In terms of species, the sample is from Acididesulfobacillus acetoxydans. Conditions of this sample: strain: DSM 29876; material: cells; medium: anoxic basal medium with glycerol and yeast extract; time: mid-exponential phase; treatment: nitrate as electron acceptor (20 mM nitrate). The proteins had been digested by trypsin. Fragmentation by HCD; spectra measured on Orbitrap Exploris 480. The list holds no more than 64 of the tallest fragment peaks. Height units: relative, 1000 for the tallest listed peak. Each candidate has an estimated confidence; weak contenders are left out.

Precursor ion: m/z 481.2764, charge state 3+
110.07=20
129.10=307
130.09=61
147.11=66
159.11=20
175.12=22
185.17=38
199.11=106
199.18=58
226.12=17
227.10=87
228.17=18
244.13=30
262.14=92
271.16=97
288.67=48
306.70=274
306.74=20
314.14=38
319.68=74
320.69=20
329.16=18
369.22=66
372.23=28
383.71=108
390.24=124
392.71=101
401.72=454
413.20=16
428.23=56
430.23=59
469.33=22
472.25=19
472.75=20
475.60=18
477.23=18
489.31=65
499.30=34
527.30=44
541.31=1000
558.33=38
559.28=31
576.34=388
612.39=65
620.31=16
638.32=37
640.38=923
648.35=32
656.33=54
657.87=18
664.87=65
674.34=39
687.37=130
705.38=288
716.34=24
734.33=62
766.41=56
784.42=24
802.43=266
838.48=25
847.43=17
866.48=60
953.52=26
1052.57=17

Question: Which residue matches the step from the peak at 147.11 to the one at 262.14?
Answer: The separation is 115.03, consistent with aspartate (D) at residue mass 115.03.

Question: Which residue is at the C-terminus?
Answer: K, lysine.

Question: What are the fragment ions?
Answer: {"y1 +K": 147.11, "y2 +D": 262.14, "y3 +K": 390.24, "y4 +V": 489.31, "y5 +S": 576.34, "y5^2": 288.67, "y6 +E": 705.38, "y7 +P": 802.43, "y7^2": 401.72, "y12^2": 664.87, "b5": 541.31, "b5^2": 271.16, "b6 +V": 640.38, "b6^2": 320.69, "b7^2 +P": 369.22, "b8 +E": 866.48, "b10 +SV": 1052.57, "b12^2 +KD": 648.35, "y1-H2O": 129.10, "y1-NH3": 130.09, "y2-H2O": 244.13, "y3-H2O": 372.23, "y5-H2O": 558.33, "y6-H2O": 687.37, "y7-H2O": 784.42, "y7-H2O^2": 392.71, "a2": 185.17, "a6": 612.39, "a8": 838.48, "prec-NH3^3": 475.60, "int PE-CO": 199.11, "int PE": 227.10, "int VK": 228.17, "int PES": 314.14, "int RGD": 329.16, "int VPES": 413.20, "int VRGD": 428.23, "int SVKD": 430.23, "int PESVKD": 656.33}

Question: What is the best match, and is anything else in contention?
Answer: IVRGDVPESVKDK [99%]

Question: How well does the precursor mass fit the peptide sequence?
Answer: Computed m/z 481.2718, giving +9.5 ppm error.